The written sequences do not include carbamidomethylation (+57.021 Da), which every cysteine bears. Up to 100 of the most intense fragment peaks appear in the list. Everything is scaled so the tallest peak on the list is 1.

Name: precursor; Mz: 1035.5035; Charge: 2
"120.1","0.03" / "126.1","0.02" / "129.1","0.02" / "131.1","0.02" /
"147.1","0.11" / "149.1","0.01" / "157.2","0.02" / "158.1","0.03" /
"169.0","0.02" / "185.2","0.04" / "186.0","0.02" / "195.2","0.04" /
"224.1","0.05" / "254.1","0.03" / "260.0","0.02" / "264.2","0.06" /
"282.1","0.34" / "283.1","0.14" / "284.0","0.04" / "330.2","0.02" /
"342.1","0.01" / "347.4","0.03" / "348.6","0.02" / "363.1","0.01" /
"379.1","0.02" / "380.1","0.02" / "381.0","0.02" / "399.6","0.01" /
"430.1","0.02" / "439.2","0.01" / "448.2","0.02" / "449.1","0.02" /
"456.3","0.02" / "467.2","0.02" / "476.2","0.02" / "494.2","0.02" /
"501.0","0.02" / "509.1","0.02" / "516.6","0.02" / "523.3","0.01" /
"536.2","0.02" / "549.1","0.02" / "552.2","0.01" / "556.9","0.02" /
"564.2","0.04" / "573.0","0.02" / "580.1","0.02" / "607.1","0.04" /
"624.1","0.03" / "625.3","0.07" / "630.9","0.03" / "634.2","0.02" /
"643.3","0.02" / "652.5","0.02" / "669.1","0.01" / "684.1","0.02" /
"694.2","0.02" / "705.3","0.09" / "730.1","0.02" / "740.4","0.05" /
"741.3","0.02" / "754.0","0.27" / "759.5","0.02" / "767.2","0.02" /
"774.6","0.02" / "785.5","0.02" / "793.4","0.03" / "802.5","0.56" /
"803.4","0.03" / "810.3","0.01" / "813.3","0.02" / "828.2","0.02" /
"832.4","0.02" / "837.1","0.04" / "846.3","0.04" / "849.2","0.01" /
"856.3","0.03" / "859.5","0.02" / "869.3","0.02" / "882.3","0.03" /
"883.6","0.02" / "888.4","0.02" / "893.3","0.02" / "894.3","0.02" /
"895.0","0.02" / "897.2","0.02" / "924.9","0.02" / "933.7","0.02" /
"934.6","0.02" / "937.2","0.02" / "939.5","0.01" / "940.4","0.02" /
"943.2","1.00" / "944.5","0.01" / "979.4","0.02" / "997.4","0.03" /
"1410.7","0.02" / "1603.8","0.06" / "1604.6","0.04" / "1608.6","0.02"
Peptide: NAPPSPPPWEGSLDMFSIK (confident)
Chemical formula: C95H140N22O28S
Theoretical neutral mass: 2068.9928 Da
Bond coverage: 10 of 18
Source protein: SPOC domain-containing protein 1 (Spocd1, B1ASB6)
Residues whose order the peaks leave open: N1-A2, P4-S5, P8-E10, G11-D14, S17-I18
Peak assignments:
120.1	immonium F
129.1	y1-H2O
147.1	y1
158.1	a2
283.1	b3
347.4	y3
476.2	y4-H2O
494.2	y4
564.2	b6
625.3	y5
643.3	b7-H2O
705.3	y12^2+
754.0	y13^2+
793.4	y14-H2O^2+
802.5	y14^2+
943.2	y17^2+
979.4	y9-H2O
997.4	y9
1603.8	y14
1604.6	y14 M+1

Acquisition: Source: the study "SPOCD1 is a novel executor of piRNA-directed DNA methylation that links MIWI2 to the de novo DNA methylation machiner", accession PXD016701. The biological material was derived from Mus musculus. Recorded for this sample: material: foetal testis; time: embryonic day 16.5; genotype: Spocd1 HA-tagged (Spocd1HA/+); treatment: benzonase; extract: anti-HA immunoprecipitation. Protein digestion was performed with trypsin. Spectra were acquired by HCD fragmentation; the instrument was Orbitrap Fusion Lumos. Low-resolution MS/MS; allow 0.5 m/z on fragment masses.